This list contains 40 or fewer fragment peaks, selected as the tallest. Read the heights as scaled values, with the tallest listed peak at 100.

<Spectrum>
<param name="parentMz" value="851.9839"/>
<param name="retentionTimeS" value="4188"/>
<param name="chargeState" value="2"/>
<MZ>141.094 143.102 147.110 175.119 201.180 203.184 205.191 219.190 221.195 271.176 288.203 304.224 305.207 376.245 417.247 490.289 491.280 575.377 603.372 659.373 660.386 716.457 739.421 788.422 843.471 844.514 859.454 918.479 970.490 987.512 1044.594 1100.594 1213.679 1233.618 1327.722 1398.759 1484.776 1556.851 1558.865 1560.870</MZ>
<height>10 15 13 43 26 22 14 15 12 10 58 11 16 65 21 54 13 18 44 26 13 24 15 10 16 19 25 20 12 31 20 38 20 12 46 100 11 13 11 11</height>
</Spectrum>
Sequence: (itraq8)-ANLLQAEIEELR (0.99)
Mods: an iTRAQ 8-plex tag on the N-terminus | Monoisotopic mass: 1701.9568 Da | Precursor mass error: -2.1 ppm | Bond coverage: 10 of 11 | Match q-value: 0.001 | Residues the ladder does not order: I8-E9
Identified fragments: 1398.76 b10-NH3 | 376.25 b1 | 288.20 y2 | 490.29 b2 | 1327.72 y11 | 603.37 b3 | 175.12 y1 | 1100.59 y9 | 987.51 y8 | 659.37 y5 | 859.45 y7 | 716.46 b4 | 417.25 y3 | 1213.68 y10 | 1044.59 b7 | 844.51 b5 | 575.38 a3 | 843.47 p-NH3²⁺ | 970.49 y8-NH3 | 788.42 y6 | 271.18 y2-NH3

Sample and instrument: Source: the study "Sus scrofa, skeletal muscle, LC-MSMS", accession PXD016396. Sample origin: Sus scrofa domesticus. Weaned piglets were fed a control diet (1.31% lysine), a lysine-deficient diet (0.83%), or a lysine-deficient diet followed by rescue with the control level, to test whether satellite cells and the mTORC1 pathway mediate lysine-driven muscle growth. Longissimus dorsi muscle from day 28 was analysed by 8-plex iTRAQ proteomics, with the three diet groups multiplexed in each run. Sample conditions: run type: fraction series; strain: Duroc x Landrace x Large White crossbred; material: longissimus dorsi skeletal muscle; multiplexed diets: control (1.31% lysine), lysine deficiency (0.83% lysine), lysine rescue, pooled reference; fraction: 12. Cleavage enzyme: trypsin. MS2 spectra: HCD, acquired on Orbitrap Fusion.